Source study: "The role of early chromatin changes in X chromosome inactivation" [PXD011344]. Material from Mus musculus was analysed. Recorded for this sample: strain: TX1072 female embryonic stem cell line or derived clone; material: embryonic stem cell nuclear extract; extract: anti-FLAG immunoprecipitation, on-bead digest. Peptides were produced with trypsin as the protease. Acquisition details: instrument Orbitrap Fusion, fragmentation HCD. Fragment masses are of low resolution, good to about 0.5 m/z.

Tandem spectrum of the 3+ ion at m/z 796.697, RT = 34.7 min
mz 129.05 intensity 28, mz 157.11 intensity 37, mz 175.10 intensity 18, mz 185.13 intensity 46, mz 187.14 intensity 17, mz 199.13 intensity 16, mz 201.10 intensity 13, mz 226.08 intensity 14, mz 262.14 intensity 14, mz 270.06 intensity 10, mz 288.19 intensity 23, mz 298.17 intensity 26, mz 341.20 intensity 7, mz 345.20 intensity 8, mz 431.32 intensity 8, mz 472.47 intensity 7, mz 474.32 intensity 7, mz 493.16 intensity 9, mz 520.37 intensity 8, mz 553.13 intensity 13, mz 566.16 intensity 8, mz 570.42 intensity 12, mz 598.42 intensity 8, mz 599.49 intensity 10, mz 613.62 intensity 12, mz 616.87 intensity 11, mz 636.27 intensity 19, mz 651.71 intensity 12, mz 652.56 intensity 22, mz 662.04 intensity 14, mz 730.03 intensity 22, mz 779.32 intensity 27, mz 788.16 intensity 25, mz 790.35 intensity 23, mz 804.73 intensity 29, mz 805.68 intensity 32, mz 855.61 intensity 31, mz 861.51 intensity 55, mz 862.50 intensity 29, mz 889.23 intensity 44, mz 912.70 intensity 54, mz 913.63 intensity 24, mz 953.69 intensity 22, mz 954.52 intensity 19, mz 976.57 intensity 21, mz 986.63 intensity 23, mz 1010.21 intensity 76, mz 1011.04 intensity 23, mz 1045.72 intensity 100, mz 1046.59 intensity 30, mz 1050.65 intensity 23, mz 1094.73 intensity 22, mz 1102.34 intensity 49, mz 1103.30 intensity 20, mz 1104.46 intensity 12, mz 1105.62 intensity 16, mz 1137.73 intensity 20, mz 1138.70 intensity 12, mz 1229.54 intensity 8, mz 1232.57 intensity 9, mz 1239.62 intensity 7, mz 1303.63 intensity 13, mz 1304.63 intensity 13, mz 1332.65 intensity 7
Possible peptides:
1. LSSEMN[Deamidated]TSTVNSAREELM[Oxidation]ESR: 0.30
2. LSSEM[Oxidation]NTSTVNSAR[Deamidated]EELMESR: 0.30
3. LSSEMNTSTVNSAREELM[Oxidation]ESR with an M+1 precursor: 0.15
4. LSSEMNTSTVN[Deamidated]SAREELM[Oxidation]ESR: 0.10
Precursor neutral mass: 2387.069 Da
Peak annotations, assuming the first:
mz 129.05 intensity 28 = n/a, mz 157.11 intensity 37 = y1-18, mz 175.10 intensity 18 = y1, mz 185.13 intensity 46 = n/a, mz 187.14 intensity 17 = n/a, mz 199.13 intensity 16 = n/a, mz 201.10 intensity 13 = b2, mz 226.08 intensity 14 = n/a, mz 262.14 intensity 14 = y2, mz 270.06 intensity 10 = b3-18 or y4^2, mz 288.19 intensity 23 = b3, mz 298.17 intensity 26 = n/a, mz 341.20 intensity 7 = n/a, mz 345.20 intensity 8 = n/a, mz 431.32 intensity 8 = n/a, mz 472.47 intensity 7 = n/a, mz 474.32 intensity 7 = n/a, mz 493.16 intensity 9 = n/a, mz 520.37 intensity 8 = n/a, mz 553.13 intensity 13 = n/a, mz 566.16 intensity 8 = n/a, mz 570.42 intensity 12 = n/a, mz 598.42 intensity 8 = n/a, mz 599.49 intensity 10 = n/a, mz 613.62 intensity 12 = n/a, mz 616.87 intensity 11 = n/a, mz 636.27 intensity 19 = n/a, mz 651.71 intensity 12 = n/a, mz 652.56 intensity 22 = n/a, mz 662.04 intensity 14 = n/a, mz 730.03 intensity 22 = n/a, mz 779.32 intensity 27 = n/a, mz 788.16 intensity 25 = n/a, mz 790.35 intensity 23 = n/a, mz 804.73 intensity 29 = n/a, mz 805.68 intensity 32 = n/a, mz 855.61 intensity 31 = n/a, mz 861.51 intensity 55 = n/a, mz 862.50 intensity 29 = n/a, mz 889.23 intensity 44 = n/a, mz 912.70 intensity 54 = n/a, mz 913.63 intensity 24 = n/a, mz 953.69 intensity 22 = n/a, mz 954.52 intensity 19 = n/a, mz 976.57 intensity 21 = n/a, mz 986.63 intensity 23 = y17^2, mz 1010.21 intensity 76 = n/a, mz 1011.04 intensity 23 = n/a, mz 1045.72 intensity 100 = n/a, mz 1046.59 intensity 30 = n/a, mz 1050.65 intensity 23 = n/a, mz 1094.73 intensity 22 = y19^2, mz 1102.34 intensity 49 = n/a, mz 1103.30 intensity 20 = n/a, mz 1104.46 intensity 12 = n/a, mz 1105.62 intensity 16 = n/a, mz 1137.73 intensity 20 = n/a, mz 1138.70 intensity 12 = n/a, mz 1229.54 intensity 8 = n/a, mz 1232.57 intensity 9 = n/a, mz 1239.62 intensity 7 = n/a, mz 1303.63 intensity 13 = n/a, mz 1304.63 intensity 13 = n/a, mz 1332.65 intensity 7 = n/a